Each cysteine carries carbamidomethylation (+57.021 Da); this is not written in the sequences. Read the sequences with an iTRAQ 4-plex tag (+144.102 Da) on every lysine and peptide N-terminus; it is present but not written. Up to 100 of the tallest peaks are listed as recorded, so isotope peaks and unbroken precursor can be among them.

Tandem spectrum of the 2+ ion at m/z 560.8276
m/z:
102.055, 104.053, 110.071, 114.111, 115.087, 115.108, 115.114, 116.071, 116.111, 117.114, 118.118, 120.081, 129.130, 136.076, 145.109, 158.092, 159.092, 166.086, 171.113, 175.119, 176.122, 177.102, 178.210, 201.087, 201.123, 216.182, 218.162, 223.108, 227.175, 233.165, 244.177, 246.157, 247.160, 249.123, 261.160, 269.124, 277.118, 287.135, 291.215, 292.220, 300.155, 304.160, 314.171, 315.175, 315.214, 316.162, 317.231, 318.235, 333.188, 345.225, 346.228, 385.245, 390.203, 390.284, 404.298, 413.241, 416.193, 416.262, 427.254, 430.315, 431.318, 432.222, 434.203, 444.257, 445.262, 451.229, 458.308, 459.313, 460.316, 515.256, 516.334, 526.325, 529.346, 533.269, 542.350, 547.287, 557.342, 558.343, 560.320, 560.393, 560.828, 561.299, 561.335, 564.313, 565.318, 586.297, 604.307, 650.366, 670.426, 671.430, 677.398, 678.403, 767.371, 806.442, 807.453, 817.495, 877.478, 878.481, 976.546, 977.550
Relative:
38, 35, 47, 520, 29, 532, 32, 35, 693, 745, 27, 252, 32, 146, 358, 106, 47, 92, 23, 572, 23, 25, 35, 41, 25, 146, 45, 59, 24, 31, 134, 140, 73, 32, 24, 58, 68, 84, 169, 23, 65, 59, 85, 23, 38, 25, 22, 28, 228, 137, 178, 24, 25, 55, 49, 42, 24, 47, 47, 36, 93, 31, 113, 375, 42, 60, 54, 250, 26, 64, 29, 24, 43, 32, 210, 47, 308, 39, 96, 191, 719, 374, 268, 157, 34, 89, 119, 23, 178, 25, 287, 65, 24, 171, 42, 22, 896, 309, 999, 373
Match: VAEILFER
Confidence: near certain, 99%
Mods: only the fixed ones
Precursor error: -0.3 ppm
Share of listed intensity explained: 63%
Bonds covered: 7 of 7
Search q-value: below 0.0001
Protein match: Actin-like 11 (Actl11, Q9D5V1)
Location: 962-969
Species: Mus musculus
Precursor neutral mass: 1119.641 Da
Order taken from the database: none
Fragment matches:
| m/z | ion |
|---|---|
| 175.119 | y1 |
| 304.160 | y2 |
| 451.229 | y3 |
| 564.313 | y4 |
| 677.398 | y5 |
| 806.442 | y6 |
| 877.478 | y7 |
| 244.177 | b1 |
| 315.214 | b2 |
| 444.257 | b3 |
| 557.342 | b4 |
| 670.426 | b5 |
| 817.495 | b6 |
| 158.092 | y1-NH3 |
| 287.135 | y2-NH3 |
| 434.203 | y3-NH3 |
| 547.287 | y4-NH3 |
| 216.182 | a1 |
| 416.262 | a3 |
| 529.346 | a4 |
| 560.828 | precursor++ |
| 201.087 | internal-AE |
| 227.175 | internal-IL |
| 233.165 | internal-LF-CO |
| 249.123 | internal-FE-CO |
| 261.160 | internal-LF |
| 277.118 | internal-FE |
| 314.171 | internal-AEI |
| 390.203 | internal-LFE |
| 427.254 | internal-AEIL |
| 102.055 | E immonium |
| 120.081 | F immonium |
| 145.109 | tag ion |
| 114.111 | tag reporter |
| 115.108 | tag reporter |
| 115.114 | tag reporter |
| 116.111 | tag reporter |
| 117.114 | tag reporter |
| 118.118 | tag reporter iso1 |
| 176.122 | y1 iso1 |
| 315.175 | internal-AEI iso1 |
| 445.262 | b3 iso1 |
| 558.343 | b4 iso1 |
| 561.335 | precursor++ iso1 |
| 565.318 | y4 iso1 |
| 671.430 | b5 iso1 |
| 678.403 | y5 iso1 |
| 878.481 | y7 iso1 |

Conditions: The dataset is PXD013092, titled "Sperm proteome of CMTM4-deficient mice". The sample was taken from Mus musculus. Sample details: material: sperm; itraq mix: Cmtm4 knockout and wild type. Proteins were digested with trypsin. Source instrument: Q Exactive.